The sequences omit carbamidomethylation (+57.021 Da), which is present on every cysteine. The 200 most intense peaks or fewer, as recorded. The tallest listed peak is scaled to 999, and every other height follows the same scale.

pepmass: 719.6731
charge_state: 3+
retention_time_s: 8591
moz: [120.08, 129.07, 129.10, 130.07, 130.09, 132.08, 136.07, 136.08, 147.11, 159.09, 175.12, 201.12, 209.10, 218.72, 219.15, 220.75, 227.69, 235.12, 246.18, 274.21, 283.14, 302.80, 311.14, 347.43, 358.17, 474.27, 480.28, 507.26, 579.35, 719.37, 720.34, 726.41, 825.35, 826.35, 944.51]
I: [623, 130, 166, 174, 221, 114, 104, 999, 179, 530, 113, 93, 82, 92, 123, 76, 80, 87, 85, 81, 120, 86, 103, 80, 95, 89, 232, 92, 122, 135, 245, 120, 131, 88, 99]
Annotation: y1 147.11; y2 246.18; y4 480.28; y5 579.35; y6 726.41; b3 358.17; b7 825.35; y1-18 129.10; y1-17 130.09; imm. F 120.08; imm. Y 136.08; imm. W 159.09; b7+i 826.35
Interpretation: TQQHNSEWYEQFVSFVK [high, 90%]
Mods: none | Elemental formula: C99H137N25O30 | Theoretical neutral mass: 2155.9963 Da | Precursor error: +0.5 ppm | Cleavages seen: 7 of 16 | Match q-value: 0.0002 | Protein match: DNA-binding transcriptional activator DecR (PMI0123, B4EU61) | Taxon: Proteus mirabilis | Observed mass: 2155.997 Da | Stretches of unproven order: T1-Q3, H4-E7, W8-Q11, S14-F15

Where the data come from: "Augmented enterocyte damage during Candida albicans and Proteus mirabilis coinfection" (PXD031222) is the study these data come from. Species in the dataset: Candida albicans and Proteus mirabilis HI4320. Sample conditions: strain: HI4320; medium: KBM cell culture medium; treatment: none (unconditioned medium); time: 5 h. The peptides come from proteins digested with trypsin. Measured on Q Exactive HF.